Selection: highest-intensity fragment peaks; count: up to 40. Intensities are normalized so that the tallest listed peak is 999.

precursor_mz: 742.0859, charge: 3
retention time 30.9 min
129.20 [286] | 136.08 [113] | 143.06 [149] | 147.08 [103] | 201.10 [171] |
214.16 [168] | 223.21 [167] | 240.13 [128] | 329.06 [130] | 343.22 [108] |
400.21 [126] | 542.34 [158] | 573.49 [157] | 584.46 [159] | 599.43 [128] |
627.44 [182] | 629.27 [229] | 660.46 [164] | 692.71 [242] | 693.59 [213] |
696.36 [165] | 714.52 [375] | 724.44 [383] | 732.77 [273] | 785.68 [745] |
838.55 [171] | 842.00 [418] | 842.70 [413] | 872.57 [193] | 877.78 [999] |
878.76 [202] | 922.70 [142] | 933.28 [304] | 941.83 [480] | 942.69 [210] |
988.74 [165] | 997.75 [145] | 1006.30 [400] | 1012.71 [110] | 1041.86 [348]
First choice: AAAEQAISVRQQVVLENAAKK - 99%
Chemical formula: C95H166N30O31
Mass error: +1.1 ppm
Intensity explained: 56%
Bond coverage: 10 of 20
Source protein: Exosome complex component 10 (EXOSC10, Q01780)
Species: Homo sapiens
Neutral mass: 2223.236 Da
Labelled peaks:
  147.08 y1+
  660.46 y6+
  872.57 y8+
  692.71 y12++
  785.68 y14++
  842.00 y15++
  877.78 y16++
  941.83 y17++
  1006.30 y18++
  1041.86 y19++
  143.06 b2+
  214.16 b3+
  343.22 b4+
  542.34 b6+
  400.21 y4-NH3+
  724.44 b8-H2O+
  838.55 b16-H2O++
  627.44 b12++ or a7+

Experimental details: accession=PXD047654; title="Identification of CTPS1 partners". The sample originates from Homo sapiens. Experimental condition: strain: HEK293T; material: cells; extract: GFP-Trap immunoprecipitate, on-bead tryptic digest. The digesting enzyme was trypsin. Recorded with HCD fragmentation (instrument: Orbitrap Fusion). Fragment m/z values are accurate only to about 0.5.